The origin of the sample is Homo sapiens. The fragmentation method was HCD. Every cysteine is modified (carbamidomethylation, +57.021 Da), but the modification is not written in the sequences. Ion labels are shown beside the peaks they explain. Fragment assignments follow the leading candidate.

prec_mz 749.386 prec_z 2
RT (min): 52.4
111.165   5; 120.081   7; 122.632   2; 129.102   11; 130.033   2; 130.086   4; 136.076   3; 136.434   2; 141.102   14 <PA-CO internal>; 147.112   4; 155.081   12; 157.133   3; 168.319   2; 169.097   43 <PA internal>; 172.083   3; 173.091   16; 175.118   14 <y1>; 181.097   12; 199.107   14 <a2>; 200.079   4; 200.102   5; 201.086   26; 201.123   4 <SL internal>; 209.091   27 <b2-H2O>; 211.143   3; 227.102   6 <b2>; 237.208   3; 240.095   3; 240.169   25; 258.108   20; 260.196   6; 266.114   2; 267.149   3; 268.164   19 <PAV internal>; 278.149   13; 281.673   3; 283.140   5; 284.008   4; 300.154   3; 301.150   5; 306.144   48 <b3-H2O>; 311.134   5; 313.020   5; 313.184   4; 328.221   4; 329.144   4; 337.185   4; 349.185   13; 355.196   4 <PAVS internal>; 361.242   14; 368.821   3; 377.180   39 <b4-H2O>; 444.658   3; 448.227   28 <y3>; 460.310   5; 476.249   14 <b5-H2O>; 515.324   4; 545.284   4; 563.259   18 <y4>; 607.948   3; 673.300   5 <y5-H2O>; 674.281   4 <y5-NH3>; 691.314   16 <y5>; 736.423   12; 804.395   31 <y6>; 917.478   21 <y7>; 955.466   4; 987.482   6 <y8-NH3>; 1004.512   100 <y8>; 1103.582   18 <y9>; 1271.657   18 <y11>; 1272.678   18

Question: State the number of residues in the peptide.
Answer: The peptide has 13 residues.

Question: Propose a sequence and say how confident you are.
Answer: EPPAVSLLQDWSR
Confidence: very strong, 99%

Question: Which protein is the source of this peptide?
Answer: Spindlin interactor and repressor of chromatin-binding protein (SPINDOC, Q9BUA3), residues 332 to 344.

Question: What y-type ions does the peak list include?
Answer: y1, y3, y4, y5, y6, y7, y8, y9 and y11.